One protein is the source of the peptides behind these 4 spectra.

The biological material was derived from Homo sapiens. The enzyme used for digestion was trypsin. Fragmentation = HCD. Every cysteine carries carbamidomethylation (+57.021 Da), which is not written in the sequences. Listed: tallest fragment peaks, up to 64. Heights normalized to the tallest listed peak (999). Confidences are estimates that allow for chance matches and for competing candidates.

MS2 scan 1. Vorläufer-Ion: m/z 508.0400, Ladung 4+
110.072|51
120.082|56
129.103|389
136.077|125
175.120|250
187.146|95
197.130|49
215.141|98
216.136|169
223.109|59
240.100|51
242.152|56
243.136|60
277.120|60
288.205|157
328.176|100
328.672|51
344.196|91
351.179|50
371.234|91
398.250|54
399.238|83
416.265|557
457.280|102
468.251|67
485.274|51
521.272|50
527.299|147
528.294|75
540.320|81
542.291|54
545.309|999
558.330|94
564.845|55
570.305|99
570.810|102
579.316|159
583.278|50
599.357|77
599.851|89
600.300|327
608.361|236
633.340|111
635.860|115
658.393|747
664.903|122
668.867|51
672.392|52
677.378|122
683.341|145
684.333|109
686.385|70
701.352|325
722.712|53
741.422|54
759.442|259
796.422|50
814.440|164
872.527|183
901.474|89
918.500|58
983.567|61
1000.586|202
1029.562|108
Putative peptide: KLENDTISKQLTLEQLR
Conf.: firm
Fragment ions: 175.120 [y1], 187.146 [int(TI-CO)], 197.130 [int(TI-H2O)], 215.141 [int(TI)], 216.136 [int(SK)], 242.152 [int(QL)], 243.136 [int(LE)], 288.205 [y2], 344.196 [int(SKQ)], 351.179 [b6++], 371.234 [b3], 399.238 [y3-NH3], 416.265 [y3], 457.280 [a4], 468.251 [b4-NH3], 485.274 [b4], 527.299 [y4-H2O], 545.309 [y4], 564.845 [y9++], 570.305 [b10-H2O++], 570.810 [b10-H2O++ 13C], 579.316 [b10++], 583.278 [b5-NH3], 599.357 [y10-H2O++], 599.851 [y10-NH3++], 600.300 [b5], 608.361 [y10++], 635.860 [b11++], 658.393 [y5], 664.903 [y11++], 677.378 [b12-H2O++], 683.341 [b6-H2O], 686.385 [b12++], 701.352 [b6], 759.442 [y6], 796.422 [b7-H2O], 814.440 [b7], 872.527 [y7], 901.474 [b8], 983.567 [y8-NH3], 1000.586 [y8], 1029.562 [b9]

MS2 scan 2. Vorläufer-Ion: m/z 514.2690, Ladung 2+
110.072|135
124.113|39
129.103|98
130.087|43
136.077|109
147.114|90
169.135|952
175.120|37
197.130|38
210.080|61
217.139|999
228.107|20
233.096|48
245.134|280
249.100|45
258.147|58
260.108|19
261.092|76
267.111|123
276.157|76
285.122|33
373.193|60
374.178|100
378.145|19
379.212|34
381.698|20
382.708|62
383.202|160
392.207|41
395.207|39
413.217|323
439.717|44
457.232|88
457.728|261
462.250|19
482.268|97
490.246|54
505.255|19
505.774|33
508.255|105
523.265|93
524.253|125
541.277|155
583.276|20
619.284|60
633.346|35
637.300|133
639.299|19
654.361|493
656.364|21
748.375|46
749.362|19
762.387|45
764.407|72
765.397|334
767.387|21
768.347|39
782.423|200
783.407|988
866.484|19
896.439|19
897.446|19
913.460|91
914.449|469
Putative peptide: LMQ[+0.9840]LQHEK
Conf.: firm
Fragment ions: 110.072 [imm H], 129.103 [y1-H2O], 130.087 [y1-NH3], 147.114 [y1], 217.139 [a2], 233.096 [int(MQ[+0.9840]-CO)], 245.134 [b2], 249.100 [int(HE-H2O)], 258.147 [y2-H2O], 261.092 [int(MQ[+0.9840])], 267.111 [int(HE)], 276.157 [y2], 374.178 [b3], 379.212 [int(LQH)], 383.202 [y6-H2O++], 392.207 [y6++], 395.207 [y3-H2O], 413.217 [y3], 457.728 [y7++], 508.255 [int(Q[+0.9840]LQH)], 523.265 [y4-H2O], 524.253 [y4-NH3], 541.277 [y4], 654.361 [y5], 765.397 [y6-H2O], 783.407 [y6], 896.439 [y7-H2O], 897.446 [y7-H2O 13C], 914.449 [y7]

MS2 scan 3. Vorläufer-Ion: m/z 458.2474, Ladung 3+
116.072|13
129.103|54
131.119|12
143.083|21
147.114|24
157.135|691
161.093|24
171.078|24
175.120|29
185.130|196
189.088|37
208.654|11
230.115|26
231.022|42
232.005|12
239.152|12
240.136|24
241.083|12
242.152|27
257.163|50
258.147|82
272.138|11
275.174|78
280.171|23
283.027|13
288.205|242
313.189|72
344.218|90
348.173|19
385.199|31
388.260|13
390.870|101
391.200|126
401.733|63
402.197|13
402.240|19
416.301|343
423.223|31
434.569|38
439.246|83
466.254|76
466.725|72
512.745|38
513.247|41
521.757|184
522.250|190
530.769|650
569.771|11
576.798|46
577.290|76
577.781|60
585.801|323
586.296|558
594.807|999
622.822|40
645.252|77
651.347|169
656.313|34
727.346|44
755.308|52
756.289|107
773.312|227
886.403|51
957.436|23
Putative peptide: ALQEEN[+0.9840]RDLRK
Conf.: firm
Fragment ions: 129.103 [y1-H2O], 147.114 [y1], 157.135 [a2], 185.130 [b2], 208.654 [y3++], 242.152 [int(LQ)], 257.163 [y4-H2O++], 272.138 [int(N[+0.9840]R)], 313.189 [b3], 344.218 [y5++], 401.733 [y6++], 416.301 [y3], 434.569 [y10+++], 466.254 [y7++], 585.801 [y9-H2O++], 586.296 [y9-NH3++], 594.807 [y9++], 651.347 [y10++], 957.436 [b8]

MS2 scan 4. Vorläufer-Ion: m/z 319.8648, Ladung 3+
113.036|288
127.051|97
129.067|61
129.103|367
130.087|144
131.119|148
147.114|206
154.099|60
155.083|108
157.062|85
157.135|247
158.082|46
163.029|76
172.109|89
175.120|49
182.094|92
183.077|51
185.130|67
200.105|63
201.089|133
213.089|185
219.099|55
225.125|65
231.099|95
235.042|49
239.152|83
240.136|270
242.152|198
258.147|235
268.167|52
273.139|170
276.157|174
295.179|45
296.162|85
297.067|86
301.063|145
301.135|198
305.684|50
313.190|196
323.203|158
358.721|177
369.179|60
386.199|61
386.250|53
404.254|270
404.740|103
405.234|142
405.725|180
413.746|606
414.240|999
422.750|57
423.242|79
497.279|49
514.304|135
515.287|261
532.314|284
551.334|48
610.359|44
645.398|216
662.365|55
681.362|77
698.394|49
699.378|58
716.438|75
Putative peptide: IQALQKEK
Conf.: firm
Fragment ions: 129.103 [y1-H2O], 130.087 [y1-NH3], 147.114 [y1], 157.135 [int(AL-CO)], 172.109 [int(QA-CO)], 185.130 [int(AL)], 200.105 [int(QA)], 225.125 [b2-NH3], 242.152 [b2], 258.147 [y2-H2O], 276.157 [y2], 295.179 [b3-H2O], 296.162 [b3-NH3], 313.190 [b3], 323.203 [y5++], 358.721 [y6++], 404.254 [y3], 413.746 [y7-H2O++], 414.240 [y7-NH3++], 422.750 [y7++], 514.304 [y4-H2O], 515.287 [y4-NH3], 532.314 [y4], 645.398 [y5], 716.438 [y6]

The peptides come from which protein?
Coiled-coil domain-containing protein 6 (CCDC6, Q16204).

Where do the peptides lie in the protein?
ALQEENRDLRK (86-96), IQALQKEK (120-127), LMQLQHEK (149-156), KLENDTISKQLTLEQLR (180-196).

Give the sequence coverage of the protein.
44 out of 474 residues (9%).